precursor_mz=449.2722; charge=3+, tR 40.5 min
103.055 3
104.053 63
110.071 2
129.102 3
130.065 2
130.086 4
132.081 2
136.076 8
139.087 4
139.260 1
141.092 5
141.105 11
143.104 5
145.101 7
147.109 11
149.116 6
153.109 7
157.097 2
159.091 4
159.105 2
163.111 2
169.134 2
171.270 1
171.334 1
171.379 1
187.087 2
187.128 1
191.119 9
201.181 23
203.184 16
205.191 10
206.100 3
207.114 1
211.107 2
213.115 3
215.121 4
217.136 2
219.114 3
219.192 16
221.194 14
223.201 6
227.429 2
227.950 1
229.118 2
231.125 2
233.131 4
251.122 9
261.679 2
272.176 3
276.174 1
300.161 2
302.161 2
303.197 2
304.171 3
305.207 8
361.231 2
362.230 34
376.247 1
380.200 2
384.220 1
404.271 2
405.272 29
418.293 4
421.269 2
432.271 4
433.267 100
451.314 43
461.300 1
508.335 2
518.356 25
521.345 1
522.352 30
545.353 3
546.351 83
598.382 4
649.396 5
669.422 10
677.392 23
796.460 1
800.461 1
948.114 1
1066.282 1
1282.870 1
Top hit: [iTRAQ8plex]-GALMFAK[iTRAQ8plex] (firm)
Molecular formula: C48[13C]14H104N14[15N]2O14S; Calculated monoisotopic mass: 1344.8049 Da; Explained intensity: 62%; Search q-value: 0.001; Species: Capra hircus; Observed mass: 1344.795 Da; Stretches of unproven order: none
Ion assignments: 433.267 -> b2 | 546.351 -> b3 | 104.053 -> imm M | 451.314 -> y1 | 362.230 -> b1 | 522.352 -> y2 | 405.272 -> a2 | 518.356 -> a3 | 677.392 -> b4 | 669.422 -> y3 | 305.207 -> cleaved tag | 649.396 -> a4 | 261.679 -> y2(2+) | 800.461 -> y4

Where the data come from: The biological source of the sample is Capra hircus. Sample details: strain: Anhui white goat; material: ovary; itraq mix: prepubertal and pubertal ovaries. The sample was digested using trypsin. Acquisition instrument: Q Exactive HF.